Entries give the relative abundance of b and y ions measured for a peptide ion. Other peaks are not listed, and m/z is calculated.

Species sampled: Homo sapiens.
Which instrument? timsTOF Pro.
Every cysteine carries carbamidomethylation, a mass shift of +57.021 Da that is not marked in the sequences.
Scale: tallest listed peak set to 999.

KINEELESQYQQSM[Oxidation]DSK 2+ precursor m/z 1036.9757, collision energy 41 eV
356.229:999 <b3>,
496.207:779 <y4>,
485.272:700 <b4>,
856.441:649 <b7>,
727.398:584 <b6>,
1217.510:454 <y10>,
1362.654:454 <b11>,
839.356:272 <y7>

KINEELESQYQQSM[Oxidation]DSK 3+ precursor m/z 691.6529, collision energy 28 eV
711.298:999 <y6>,
745.860:872 <b12^2+>,
617.801:833 <b10^2+>,
536.269:777 <b9^2+>,
681.830:777 <b11^2+>,
839.356:777 <y7>,
242.186:738 <b2>,
609.259:698 <y10^2+>,
916.386:690 <y15^2+>,
420.182:666 <y7^2+>,
856.441:658 <b7>,
234.145:619 <y2>,
1002.420:611 <y8>,
614.314:579 <b5>,
583.239:555 <y5>,
730.322:547 <y12^2+>,
727.398:428 <b6>,
1362.654:389 <b11>,
496.207:317 <y4>,
943.473:246 <b8>,
1071.532:79 <b9>,
349.172:71 <y3>

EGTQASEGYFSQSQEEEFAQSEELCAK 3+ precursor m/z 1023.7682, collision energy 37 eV
418.695:999 <y7^2+>,
836.382:726 <y7>,
720.819:651 <y12^2+>,
482.724:631 <y8^2+>,
378.181:530 <y3>,
1070.443:515 <b10>,
518.242:510 <y9^2+>,
1182.546:504 <y10>,
923.374:464 <b9>,
956.915:454 <y16^2+>,
1000.431:449 <y17^2+>,
1073.965:449 <y18^2+>,
703.289:444 <b7>,
785.341:439 <y13^2+>,
964.440:439 <y8>,
1311.589:424 <y11>,
1035.478:419 <y9>,
1285.533:394 <b12>,
574.247:379 <b6>,
760.311:379 <b8>,
491.265:373 <y4>,
749.350:368 <y6>,
487.215:333 <b5>,
620.307:272 <y5>,
1157.475:227 <b11>,
591.777:101 <y10^2+>,
1292.045:45 <y22^2+>

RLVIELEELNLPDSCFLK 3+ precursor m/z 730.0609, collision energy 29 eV
433.707:999 <y7^2+>,
362.739:777 <b6^2+>,
661.888:733 <b11^2+>,
369.261:690 <b3>,
866.408:565 <y7>,
605.346:489 <b10^2+>,
491.782:483 <b8^2+>,
1093.535:451 <y9>,
482.345:445 <b4>,
724.472:423 <b6>,
548.324:413 <b9^2+>,
1322.768:348 <b11>,
982.557:337 <b8>,
567.296:244 <y4>,
654.328:239 <y5>,
1209.684:206 <b10>,
853.514:130 <b7>,
979.492:49 <y8>

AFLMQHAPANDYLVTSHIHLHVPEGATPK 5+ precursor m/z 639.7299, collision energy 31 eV
350.187:999 <y7^2+>,
861.968:910 <y16^2+>,
244.166:902 <y2>,
1114.577:846 <y20^2+>,
699.367:620 <y7>,
918.510:612 <y17^2+>,
473.272:451 <y5>,
1048.579:443 <y10>,
345.213:427 <y3>,
786.387:379 <b14^2+>,
591.296:362 <b5>

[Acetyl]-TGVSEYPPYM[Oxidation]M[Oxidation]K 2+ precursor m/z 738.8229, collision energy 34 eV
300.155:999 <b3>,
798.352:474 <y6>,
201.087:468 <b2>,
1177.490:394 <y9>,
679.293:256 <b6>,
516.230:247 <b5>,
387.187:199 <b4>,
1330.533:186 <b11>,
776.346:163 <b7>

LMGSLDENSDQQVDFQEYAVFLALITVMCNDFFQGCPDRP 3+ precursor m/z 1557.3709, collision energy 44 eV
484.251:999 <y4>,
701.304:901 <y6>,
644.282:581 <y5>,
978.924:478 <y16^2+>,
1286.113:402 <y22^2+>,
1127.526:369 <y19^2+>,
387.199:348 <y3>,
829.362:348 <y7>,
746.339:342 <b7>,
1070.984:337 <y18^2+>,
1035.466:315 <y17^2+>,
272.172:261 <y2>,
1643.640:244 <y13>,
976.431:163 <y8>,
1352.569:125 <y11>

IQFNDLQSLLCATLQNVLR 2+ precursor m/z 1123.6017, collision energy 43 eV
501.314:999 <y4>,
731.372:917 <b6>,
742.457:917 <y6>,
1074.572:798 <y9>,
288.203:738 <y2>,
1187.656:731 <y10>,
629.373:611 <y5>,
618.288:589 <b5>,
914.542:552 <y8>,
389.218:537 <b3>,
1172.631:470 <b10>,
1059.547:447 <b9>,
843.505:403 <y7>,
859.431:186 <b7>,
242.150:134 <b2>

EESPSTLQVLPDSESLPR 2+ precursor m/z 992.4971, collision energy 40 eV
900.442:999 <y8>,
259.092:658 <b2>,
1240.653:652 <y11>,
744.341:623 <b7>,
971.468:535 <b9>,
631.257:482 <b6>,
872.400:482 <b8>,
385.256:394 <y3>,
601.330:382 <y5>,
272.172:229 <y2>,
1084.552:223 <b10>,
1013.526:141 <y9>,
1112.595:129 <y10>,
1296.632:65 <b12>

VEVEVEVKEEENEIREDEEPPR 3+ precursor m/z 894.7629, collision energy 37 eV
685.340:999 <b6>,
498.267:835 <y4>,
627.310:753 <y5>,
369.224:732 <y3>,
272.172:650 <y2>,
999.474:650 <y16^2+>,
1157.532:527 <b19^2+>,
885.892:472 <y14^2+>,
570.786:356 <y9^2+>,
457.229:342 <b4>,
556.298:164 <b5>,
1542.717:89 <b13>

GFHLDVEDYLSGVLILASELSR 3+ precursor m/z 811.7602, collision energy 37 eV
662.347:999 <y6>,
591.310:323 <y5>,
1076.468:290 <b9>,
504.278:237 <y4>,
375.235:231 <y3>,
1001.599:230 <y9>,
773.383:211 <b14^2+>,
457.206:178 <b8^2+>,
444.761:155 <y8^2+>,
716.841:155 <b13^2+>,
886.467:116 <b16^2+>,
921.985:107 <b17^2+>,
455.240:106 <b4>,
913.405:106 <b8>,
669.336:103 <b6>,
1276.584:102 <b11>,
342.156:101 <b3>,
538.738:101 <b9^2+>,
595.280:100 <b10^2+>,
501.303:97 <y9^2+>,
818.451:97 <y15^2+>,
667.307:95 <b12^2+>,
829.925:95 <b15^2+>,
1100.667:93 <y10>,
638.796:88 <b11^2+>,
888.515:85 <y8>,
262.151:83 <y2>,
1157.689:64 <y11>,
570.267:62 <b5>,
1432.674:62 <b13>,
622.864:57 <y12^2+>,
798.378:55 <b7>,
932.507:51 <y17^2+>,
1189.552:50 <b10>,
1244.721:36 <y12>,
775.431:27 <y7>,
1333.606:23 <b12>,
1545.758:20 <b14>,
1357.805:10 <y13>

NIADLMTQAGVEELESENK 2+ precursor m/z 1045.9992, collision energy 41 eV
477.230:999 <y4>,
527.282:900 <b5>,
977.442:863 <y8>,
759.371:731 <b7>,
414.198:710 <b4>,
1204.569:652 <y11>,
261.156:623 <y2>,
299.171:619 <b3>,
958.466:586 <b9>,
887.429:574 <b8>,
228.134:425 <b2>,
658.323:400 <b6>,
848.400:400 <y7>,
390.198:355 <y3>,
1133.532:355 <y10>,
1114.556:289 <b11>,
606.273:281 <y5>,
1015.488:272 <b10>,
1076.511:272 <y9>,
1564.716:244 <y14>,
719.357:223 <y6>,
1372.641:223 <b13>,
1243.599:186 <b12>,
1332.628:186 <y12>,
1433.675:169 <y13>,
1485.725:149 <b14>